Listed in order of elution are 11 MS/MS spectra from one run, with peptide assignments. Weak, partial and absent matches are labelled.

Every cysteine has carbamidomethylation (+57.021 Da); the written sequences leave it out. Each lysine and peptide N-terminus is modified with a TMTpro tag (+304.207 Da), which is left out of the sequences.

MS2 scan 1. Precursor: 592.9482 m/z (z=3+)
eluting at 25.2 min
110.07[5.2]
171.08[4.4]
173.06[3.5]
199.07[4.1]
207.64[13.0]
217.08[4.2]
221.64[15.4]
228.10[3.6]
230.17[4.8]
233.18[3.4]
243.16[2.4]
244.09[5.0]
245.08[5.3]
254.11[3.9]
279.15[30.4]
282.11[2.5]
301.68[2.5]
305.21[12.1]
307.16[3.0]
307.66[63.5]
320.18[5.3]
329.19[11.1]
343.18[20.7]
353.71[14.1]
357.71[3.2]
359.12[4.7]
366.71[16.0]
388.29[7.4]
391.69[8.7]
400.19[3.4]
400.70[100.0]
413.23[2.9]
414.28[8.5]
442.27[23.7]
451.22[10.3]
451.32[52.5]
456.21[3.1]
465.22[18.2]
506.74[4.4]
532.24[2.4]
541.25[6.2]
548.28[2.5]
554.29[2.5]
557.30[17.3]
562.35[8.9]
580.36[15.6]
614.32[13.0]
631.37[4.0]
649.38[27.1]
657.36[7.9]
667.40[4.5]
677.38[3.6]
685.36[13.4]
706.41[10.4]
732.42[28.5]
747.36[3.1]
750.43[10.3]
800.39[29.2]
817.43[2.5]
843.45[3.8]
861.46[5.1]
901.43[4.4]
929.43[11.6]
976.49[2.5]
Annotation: {"y1 +K": 451.32, "y2 +E": 580.36, "y3 +S(ph)": 747.36, "b1 +H": 442.27, "b1++": 221.64, "b2 +D": 557.30, "b2++": 279.15, "b3 +G": 614.32, "b3++": 307.66, "b4 +A": 685.36, "b4++": 343.18, "b5 +D": 800.39, "b5++": 400.70, "b6 +E": 929.43, "b6++": 465.22, "y2-H2O": 562.35, "y3-H3PO4": 649.38, "y4-H3PO4": 750.43, "b5-H2O++": 391.69, "b6-H2O++": 456.21, "b7-H2O++": 506.74, "a1": 414.28, "a4": 657.36, "a6": 901.43, "internal DG": 173.06, "internal DE-CO": 217.08, "internal DGA": 244.09, "internal DE": 245.08, "internal DGAD": 359.12, "H immonium": 110.07, "whole tag": 305.21}
ID: HDGADETS(ph)EK
How sure: toss-up
Not ruled out: HDGADET(ph)SEK, toss-up
The site of the modification is ambiguous.

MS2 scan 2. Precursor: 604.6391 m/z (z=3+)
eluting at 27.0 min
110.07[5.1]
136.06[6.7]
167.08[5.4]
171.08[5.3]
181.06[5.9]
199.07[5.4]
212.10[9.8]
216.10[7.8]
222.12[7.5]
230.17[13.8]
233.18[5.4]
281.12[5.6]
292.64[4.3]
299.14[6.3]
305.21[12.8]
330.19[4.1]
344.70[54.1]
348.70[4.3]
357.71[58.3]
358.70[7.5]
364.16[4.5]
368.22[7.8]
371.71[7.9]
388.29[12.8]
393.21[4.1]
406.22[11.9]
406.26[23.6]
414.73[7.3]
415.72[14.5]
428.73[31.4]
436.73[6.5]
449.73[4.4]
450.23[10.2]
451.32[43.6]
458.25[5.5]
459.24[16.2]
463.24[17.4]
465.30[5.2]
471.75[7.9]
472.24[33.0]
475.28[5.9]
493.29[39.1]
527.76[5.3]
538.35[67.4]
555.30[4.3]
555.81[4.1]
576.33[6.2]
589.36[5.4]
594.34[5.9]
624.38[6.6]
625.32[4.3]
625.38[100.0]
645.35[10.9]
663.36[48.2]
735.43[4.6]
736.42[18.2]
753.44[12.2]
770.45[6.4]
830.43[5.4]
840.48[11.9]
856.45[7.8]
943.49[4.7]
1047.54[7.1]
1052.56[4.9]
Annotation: {"y1 +K": 451.32, "y2 +S": 538.35, "y3 +S": 625.38, "y4 +Q": 753.44, "y5 +S": 840.48, "b1 +T": 406.26, "b2 +S": 493.29, "b3 +T": 594.34, "y4-H2O": 735.43, "y4-NH3": 736.42, "y4-H2O++": 368.22, "b2-H2O": 475.28, "b3-H2O": 576.33, "b4-H3PO4": 663.36, "a2": 465.30, "internal PN": 212.10, "internal SQ": 216.10, "internal PNS-H2O": 281.12, "internal PNS": 299.14, "whole tag": 305.21}
ID: TSTS(ph)PNSQSSK
How sure: near certain

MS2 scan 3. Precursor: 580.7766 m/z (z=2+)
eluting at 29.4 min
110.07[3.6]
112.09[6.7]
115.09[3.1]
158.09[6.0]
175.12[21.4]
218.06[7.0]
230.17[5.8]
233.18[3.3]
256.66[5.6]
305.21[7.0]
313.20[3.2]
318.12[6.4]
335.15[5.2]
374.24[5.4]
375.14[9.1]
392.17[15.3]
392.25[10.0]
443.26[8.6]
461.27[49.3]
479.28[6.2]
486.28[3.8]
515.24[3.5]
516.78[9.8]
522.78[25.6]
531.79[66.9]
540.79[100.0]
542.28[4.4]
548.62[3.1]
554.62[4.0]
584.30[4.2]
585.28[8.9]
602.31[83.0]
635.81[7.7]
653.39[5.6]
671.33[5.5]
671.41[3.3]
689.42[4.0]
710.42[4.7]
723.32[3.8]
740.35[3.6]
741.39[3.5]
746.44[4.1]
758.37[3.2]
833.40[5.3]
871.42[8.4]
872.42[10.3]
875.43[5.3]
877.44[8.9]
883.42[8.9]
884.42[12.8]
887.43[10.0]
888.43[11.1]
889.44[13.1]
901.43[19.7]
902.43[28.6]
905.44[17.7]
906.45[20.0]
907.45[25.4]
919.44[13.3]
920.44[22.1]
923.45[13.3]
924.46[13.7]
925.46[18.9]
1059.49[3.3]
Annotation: {"y1 +R": 175.12, "y2 +C": 335.15, "y3 +G": 392.17, "y5 +PL": 602.31, "b1 +S": 392.25, "y1-NH3": 158.09, "y2-NH3": 318.12, "y3-NH3": 375.14, "y5-NH3": 585.28, "y6-H3PO4": 671.33, "b2-H3PO4": 461.27, "b4-H3PO4": 671.41, "p-H3PO4++": 531.79, "R-NH3 immonium": 112.09, "whole tag": 305.21}
ID: SS(ph)PLGCR
How sure: near certain

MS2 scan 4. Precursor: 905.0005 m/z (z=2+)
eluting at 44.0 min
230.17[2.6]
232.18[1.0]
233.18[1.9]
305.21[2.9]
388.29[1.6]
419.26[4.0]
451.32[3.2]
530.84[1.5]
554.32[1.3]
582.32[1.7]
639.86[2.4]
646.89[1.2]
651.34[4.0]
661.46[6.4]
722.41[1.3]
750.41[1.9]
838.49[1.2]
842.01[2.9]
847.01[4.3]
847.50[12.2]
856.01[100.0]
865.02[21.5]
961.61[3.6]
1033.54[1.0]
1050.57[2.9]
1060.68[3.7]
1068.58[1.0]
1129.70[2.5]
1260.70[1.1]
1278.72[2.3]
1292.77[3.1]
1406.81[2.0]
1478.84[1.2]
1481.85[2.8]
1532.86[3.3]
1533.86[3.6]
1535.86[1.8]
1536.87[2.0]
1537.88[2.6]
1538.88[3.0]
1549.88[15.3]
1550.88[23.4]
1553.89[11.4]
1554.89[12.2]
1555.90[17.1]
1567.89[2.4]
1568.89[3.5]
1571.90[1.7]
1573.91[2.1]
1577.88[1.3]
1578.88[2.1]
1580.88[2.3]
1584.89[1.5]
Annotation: {"y1 +K": 451.32, "y3 +PL": 661.46, "y6 +GSR": 961.61, "y7 +V": 1060.68, "y7++": 530.84, "b1 +N": 419.26, "b2 +Y": 582.32, "y8-H3PO4": 1129.70, "y9-H3PO4": 1292.77, "y9-H3PO4++": 646.89, "b3-H3PO4": 651.34, "b4-H3PO4": 750.41, "b7-H3PO4": 1050.57, "b9-H3PO4": 1260.70, "a2": 554.32, "p-H3PO4++": 856.01, "whole tag": 305.21}
ID: NYS(ph)VGSRPLK
How sure: near certain

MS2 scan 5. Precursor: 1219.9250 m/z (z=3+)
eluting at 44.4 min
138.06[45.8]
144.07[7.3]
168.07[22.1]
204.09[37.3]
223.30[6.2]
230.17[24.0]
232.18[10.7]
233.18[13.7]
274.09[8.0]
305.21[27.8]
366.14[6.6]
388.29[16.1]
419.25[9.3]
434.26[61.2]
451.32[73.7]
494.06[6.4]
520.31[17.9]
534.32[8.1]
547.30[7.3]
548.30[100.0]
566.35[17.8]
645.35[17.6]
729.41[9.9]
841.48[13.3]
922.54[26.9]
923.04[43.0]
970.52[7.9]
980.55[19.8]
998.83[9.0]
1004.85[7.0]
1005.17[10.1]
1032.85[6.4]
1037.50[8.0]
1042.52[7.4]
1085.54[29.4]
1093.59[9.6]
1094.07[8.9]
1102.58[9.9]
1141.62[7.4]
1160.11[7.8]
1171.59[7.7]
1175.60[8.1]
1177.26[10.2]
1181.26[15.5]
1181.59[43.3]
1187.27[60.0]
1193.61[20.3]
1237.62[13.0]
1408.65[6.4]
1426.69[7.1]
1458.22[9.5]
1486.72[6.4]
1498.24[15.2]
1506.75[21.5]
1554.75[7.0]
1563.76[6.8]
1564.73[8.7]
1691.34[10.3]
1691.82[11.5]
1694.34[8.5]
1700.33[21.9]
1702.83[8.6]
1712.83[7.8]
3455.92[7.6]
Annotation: {"y1 +K": 451.32, "y2 +D": 566.35, "y3 +Y": 729.41, "y7": 1141.62, "y10++ +KRN(deam)": 923.04, "y11++ +D": 980.55, "y13++ +ED": 1102.58, "b1 +E": 434.26, "b2 +N": 548.30, "b3 +P": 645.35, "b5 +PV": 841.48, "b6 +E": 970.52, "b7 +D": 1085.54, "y13-NH3++": 1094.07, "y20-H3PO4++": 1458.22, "y21-H3PO4++": 1506.75, "y22-H3PO4++": 1563.76, "a2": 520.31, "p-H3PO4+++": 1187.27, "whole tag": 305.21}
ID: ENPPVEDS(ph)SDEDDKRN(deam)QGNLYDK
How sure: likely
Not ruled out: ENPPVEDSS(ph)DEDDKRNQGNLYDK at M+1, long shot; ENPPVEDS(ph)SDEDDKRNQGNLYDK at M+1, long shot

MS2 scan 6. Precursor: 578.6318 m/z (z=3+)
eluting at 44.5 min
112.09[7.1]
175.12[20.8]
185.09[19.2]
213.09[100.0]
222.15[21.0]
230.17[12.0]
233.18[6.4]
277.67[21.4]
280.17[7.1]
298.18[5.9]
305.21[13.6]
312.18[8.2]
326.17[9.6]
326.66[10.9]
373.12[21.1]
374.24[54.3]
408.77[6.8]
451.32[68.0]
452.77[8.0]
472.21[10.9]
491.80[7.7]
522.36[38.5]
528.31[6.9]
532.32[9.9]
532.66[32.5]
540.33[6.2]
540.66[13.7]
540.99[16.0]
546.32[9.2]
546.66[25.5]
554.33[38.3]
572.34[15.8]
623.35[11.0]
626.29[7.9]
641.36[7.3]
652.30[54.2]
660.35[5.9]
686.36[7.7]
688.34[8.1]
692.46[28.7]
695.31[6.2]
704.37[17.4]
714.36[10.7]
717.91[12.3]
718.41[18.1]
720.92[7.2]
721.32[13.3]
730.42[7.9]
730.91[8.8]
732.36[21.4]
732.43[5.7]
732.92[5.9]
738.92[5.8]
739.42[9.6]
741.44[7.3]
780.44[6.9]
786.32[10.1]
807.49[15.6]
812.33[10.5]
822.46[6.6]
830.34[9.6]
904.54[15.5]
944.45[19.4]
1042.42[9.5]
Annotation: {"y1 +K": 451.32, "y2 +A": 522.36, "y4 +LG": 692.46, "y5 +D": 807.49, "y6 +P": 904.54, "y6++": 452.77, "b1 +S(ph)": 472.21, "b4 +PTC": 830.34, "b6 +PD": 1042.42, "b3-H3PO4": 572.34, "b3-H2O": 652.30, "b4-H3PO4": 732.36, "b4-H2O": 812.33, "b6-H3PO4": 944.45, "internal PDL": 326.17, "internal CPD": 373.12, "whole tag": 305.21}
ID: S(ph)PTCPDLGAK
How sure: near certain

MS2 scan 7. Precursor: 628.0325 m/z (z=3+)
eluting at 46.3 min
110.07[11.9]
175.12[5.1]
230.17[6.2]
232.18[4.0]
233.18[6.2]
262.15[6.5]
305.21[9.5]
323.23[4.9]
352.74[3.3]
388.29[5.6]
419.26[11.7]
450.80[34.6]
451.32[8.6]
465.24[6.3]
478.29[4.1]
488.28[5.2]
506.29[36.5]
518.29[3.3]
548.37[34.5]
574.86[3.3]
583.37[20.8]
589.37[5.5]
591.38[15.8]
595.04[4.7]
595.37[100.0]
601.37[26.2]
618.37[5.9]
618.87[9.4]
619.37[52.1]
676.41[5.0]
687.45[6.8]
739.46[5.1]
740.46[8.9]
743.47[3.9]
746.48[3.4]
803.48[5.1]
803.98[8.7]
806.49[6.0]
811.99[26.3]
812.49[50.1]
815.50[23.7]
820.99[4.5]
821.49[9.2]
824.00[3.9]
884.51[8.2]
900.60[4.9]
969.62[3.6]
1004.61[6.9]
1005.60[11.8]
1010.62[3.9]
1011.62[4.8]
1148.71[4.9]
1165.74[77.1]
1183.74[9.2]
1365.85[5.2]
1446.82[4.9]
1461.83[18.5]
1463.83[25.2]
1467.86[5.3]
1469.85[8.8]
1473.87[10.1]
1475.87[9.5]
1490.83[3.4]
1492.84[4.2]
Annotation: {"y1 +K": 451.32, "y2 +P": 548.37, "y3++ +R": 352.74, "y5 +PV": 900.60, "y5++": 450.80, "y10": 1463.83, "b1 +N": 419.26, "b2 +S": 506.29, "b3 +I": 619.37, "b5 +PV": 815.50, "y3-NH3": 687.45, "y6-H3PO4": 969.62, "y8-H3PO4": 1165.74, "y8-H3PO4++": 583.37, "y10-H3PO4": 1365.85, "y10-NH3": 1446.82, "b2-H2O": 488.28, "b6-H3PO4": 884.51, "b9-H3PO4++": 618.87, "a2": 478.29, "a3": 591.38, "p-H3PO4+++": 595.37, "whole tag": 305.21}
ID: NSIPVS(ph)PVRPK
How sure: near certain

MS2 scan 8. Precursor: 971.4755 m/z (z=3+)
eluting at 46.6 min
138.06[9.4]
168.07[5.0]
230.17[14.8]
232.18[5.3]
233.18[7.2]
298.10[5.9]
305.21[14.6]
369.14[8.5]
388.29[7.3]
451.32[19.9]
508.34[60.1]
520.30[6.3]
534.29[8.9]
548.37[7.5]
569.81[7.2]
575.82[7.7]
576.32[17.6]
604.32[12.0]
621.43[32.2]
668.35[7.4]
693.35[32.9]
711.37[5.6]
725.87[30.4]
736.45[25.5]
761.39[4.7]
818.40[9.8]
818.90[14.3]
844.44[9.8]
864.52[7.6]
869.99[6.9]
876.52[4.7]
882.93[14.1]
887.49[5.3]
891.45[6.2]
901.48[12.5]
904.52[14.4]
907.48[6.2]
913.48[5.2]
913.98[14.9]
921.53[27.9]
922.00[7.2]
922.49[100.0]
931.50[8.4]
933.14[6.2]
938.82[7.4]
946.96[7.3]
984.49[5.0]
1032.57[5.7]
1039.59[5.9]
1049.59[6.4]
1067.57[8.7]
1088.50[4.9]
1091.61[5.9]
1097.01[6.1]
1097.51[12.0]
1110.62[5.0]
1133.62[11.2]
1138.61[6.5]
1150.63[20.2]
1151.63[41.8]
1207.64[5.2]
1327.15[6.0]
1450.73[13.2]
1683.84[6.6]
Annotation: {"y1 +K": 451.32, "y2 +G": 508.34, "y3 +L": 621.43, "y4 +D": 736.45, "y5 +Q": 864.52, "y6 +G": 921.53, "y7 +Q": 1049.59, "b6": 904.52, "b7 +Y": 1067.57, "b7++": 534.29, "b8 +A": 1138.61, "b8++": 569.81, "y7-NH3": 1032.57, "b6-NH3": 887.49, "b9-H3PO4": 1207.64, "b9-H3PO4++": 604.32, "b10-H3PO4++": 668.35, "b11-H3PO4": 1450.73, "b11-H3PO4++": 725.87, "b12-H3PO4++": 761.39, "b13-H3PO4++": 818.40, "b14-H3PO4++": 882.93, "b15-H3PO4++": 946.96, "b18-H3PO4++": 1097.01, "a6": 876.52, "a7": 1039.59, "a8": 1110.62, "whole tag": 305.21, "b13-H3PO4++ isotope": 818.90, "b18-H3PO4++ isotope": 1097.51}
ID: RDSLGAYAS(ph)QDANEQGQDLGK at M+1
How sure: near certain

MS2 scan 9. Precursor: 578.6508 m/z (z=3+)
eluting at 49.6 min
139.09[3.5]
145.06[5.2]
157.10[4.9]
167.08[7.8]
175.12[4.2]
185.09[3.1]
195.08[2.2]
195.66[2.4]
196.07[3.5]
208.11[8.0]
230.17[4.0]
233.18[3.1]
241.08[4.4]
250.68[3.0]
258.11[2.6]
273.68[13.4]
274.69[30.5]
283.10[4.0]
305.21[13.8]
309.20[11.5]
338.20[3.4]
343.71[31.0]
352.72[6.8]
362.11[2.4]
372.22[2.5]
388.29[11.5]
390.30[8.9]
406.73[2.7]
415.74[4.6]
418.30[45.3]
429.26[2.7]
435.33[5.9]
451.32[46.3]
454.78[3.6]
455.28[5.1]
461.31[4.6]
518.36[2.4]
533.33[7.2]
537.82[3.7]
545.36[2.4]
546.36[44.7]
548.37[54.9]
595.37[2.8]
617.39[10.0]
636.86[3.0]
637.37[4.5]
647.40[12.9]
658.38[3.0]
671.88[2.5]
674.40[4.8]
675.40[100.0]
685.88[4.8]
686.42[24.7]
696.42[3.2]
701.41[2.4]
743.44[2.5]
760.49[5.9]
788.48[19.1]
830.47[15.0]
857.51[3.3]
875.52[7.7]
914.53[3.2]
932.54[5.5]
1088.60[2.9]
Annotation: {"y1 +K": 451.32, "y2 +P": 548.37, "y2++": 274.69, "b1 +I": 418.30, "b2 +Q": 546.36, "b3 +E": 675.40, "b4 +L": 788.48, "b5 +S": 875.52, "b6 +G": 932.54, "y3-H3PO4": 617.39, "y3-H3PO4++": 309.20, "y4-H3PO4++": 352.72, "b3-NH3": 658.38, "b5-H2O": 857.51, "b6-H2O": 914.53, "b8-H3PO4": 1088.60, "a1": 390.30, "a2": 518.36, "a3": 647.40, "a4": 760.49, "internal SG": 145.06, "internal QE": 258.11, "whole tag": 305.21}
ID: IQELSGSS(ph)PK
How sure: near certain

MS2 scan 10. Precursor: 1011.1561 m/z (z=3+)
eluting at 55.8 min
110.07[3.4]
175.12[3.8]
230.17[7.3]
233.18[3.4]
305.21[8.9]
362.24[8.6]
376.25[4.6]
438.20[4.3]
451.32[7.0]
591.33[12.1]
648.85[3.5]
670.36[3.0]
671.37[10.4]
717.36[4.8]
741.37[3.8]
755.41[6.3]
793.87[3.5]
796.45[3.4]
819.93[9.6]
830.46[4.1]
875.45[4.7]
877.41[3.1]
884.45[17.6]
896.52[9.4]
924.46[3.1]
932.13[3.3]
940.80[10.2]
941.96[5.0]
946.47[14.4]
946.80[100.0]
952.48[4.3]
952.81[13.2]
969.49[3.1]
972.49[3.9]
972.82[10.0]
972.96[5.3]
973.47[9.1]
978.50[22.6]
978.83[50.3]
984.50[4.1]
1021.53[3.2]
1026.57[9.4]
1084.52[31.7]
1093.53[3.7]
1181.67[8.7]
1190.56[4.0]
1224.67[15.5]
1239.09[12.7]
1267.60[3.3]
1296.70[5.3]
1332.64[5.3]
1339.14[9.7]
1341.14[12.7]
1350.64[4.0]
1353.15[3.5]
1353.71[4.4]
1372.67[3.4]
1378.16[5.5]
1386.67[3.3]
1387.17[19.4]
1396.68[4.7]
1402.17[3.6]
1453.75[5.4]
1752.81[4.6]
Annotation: {"y1 +K": 451.32, "y6": 896.52, "y8 +ER": 1181.67, "y8++": 591.33, "y9 +D": 1296.70, "y9++": 648.85, "b1 +A": 376.25, "b5": 796.45, "b10": 1453.75, "b13-H3PO4": 1752.81, "p-H3PO4+++": 978.50, "whole tag": 305.21, "p-H3PO4+++ isotope": 978.83}
ID: ATYGVWAERDS(ph)DDERPSFGGK
How sure: very likely

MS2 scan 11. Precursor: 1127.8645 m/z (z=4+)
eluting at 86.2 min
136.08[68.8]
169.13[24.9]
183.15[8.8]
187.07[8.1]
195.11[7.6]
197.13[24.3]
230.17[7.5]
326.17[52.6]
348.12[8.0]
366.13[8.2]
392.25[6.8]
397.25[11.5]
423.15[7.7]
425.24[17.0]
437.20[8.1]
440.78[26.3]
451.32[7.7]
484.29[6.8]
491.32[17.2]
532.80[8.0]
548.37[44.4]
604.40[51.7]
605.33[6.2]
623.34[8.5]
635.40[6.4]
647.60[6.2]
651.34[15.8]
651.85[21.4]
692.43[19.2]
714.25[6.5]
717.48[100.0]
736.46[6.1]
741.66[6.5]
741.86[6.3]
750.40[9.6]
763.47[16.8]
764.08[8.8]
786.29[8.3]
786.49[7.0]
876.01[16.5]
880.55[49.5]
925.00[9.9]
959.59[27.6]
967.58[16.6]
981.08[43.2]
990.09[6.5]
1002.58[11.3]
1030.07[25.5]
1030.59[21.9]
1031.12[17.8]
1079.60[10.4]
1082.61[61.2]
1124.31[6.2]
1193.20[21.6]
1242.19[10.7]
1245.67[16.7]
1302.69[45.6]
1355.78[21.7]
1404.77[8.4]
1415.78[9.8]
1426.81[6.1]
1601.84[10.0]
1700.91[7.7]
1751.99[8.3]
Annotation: {"y1 +K": 451.32, "y2 +P": 548.37, "y3 +S": 635.40, "y4 +G": 692.43, "y5 +A": 763.47, "y7 +PV": 959.59, "y15++": 925.00, "y17++ +PL": 1030.07, "y18++ +V": 1079.60, "y21++ +PLD": 1242.19, "y24++ +PVE": 1404.77, "b1 +S": 392.25, "b2 +V": 491.32, "b3 +L": 604.40, "b4 +L": 717.48, "b5 +Y": 880.55, "b6 +S": 967.58, "b7 +D": 1082.61, "b8 +Y": 1245.67, "b9 +G": 1302.69, "b10 +I": 1415.78, "b12 +GE": 1601.84, "b13 +V": 1700.91, "y15-H3PO4++": 876.01, "y17-H3PO4++": 981.08, "y21-H3PO4++": 1193.20, "y24-H3PO4++": 1355.78, "internal VP-CO": 169.13, "internal GE": 187.07, "internal VP": 197.13, "internal EVP": 326.17, "internal YSD-H2O": 348.12, "internal YSD": 366.13, "internal SDYG": 423.15, "internal EVPV": 425.24, "internal PVEPLD": 651.34, "Y immonium": 136.08}
ID: SVLLYSDYGIGEVPVEPLDVPLPSTIRPAS(ph)PVAGSPK
How sure: very likely
Not ruled out: SVLLYSDYGIGEVPVEPLDVPLPS(ph)TIRPASPVAGSPK, long shot
The site of the modification is ambiguous.

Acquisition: organism=Homo sapiens. Sample conditions: strain: HEC-50B; material: cells; time: 12 days culture; extract: phosphopeptides (Fe-NTA enrichment); mixed conditions: wild type and MAPK14 knockout, 2D monolayer and 3D spheroid; fraction: 3. Proteolysis: trypsin. Note that the data were acquired on Orbitrap Exploris 480 with HCD fragmentation.